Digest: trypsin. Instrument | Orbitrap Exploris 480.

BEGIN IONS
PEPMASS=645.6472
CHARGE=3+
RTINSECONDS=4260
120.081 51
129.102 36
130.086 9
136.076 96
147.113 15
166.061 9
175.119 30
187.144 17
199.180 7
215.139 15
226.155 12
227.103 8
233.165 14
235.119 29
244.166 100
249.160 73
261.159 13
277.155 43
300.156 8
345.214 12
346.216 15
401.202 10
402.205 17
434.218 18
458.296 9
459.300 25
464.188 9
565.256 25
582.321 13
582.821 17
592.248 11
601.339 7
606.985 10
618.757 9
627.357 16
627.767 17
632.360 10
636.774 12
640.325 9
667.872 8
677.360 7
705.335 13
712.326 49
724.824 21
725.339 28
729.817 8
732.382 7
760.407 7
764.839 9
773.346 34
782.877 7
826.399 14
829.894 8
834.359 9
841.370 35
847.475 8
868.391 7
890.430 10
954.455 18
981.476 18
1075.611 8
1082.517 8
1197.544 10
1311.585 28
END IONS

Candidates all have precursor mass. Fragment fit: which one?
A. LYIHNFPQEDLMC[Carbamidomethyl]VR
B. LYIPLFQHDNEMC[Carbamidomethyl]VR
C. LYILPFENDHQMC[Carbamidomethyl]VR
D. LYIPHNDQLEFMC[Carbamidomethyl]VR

The answer is D.

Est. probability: 0.99
Annotated peaks:
y1: 175.119
y3: 434.218
y4: 565.256
y5: 712.326
y6: 841.370
y7: 954.455
y8: 1082.517
y9: 1197.544
y10: 1311.585
y11++: 724.824
y12++: 773.346
y13++: 829.894
b2: 277.155
b8: 981.476
y12-NH3++: 764.839
a2: 249.160
int. PH: 235.119
int. PHND: 464.188
int. PHNDQ: 592.248
int. PHNDQL: 705.335
imm(F): 120.081
imm(Y): 136.076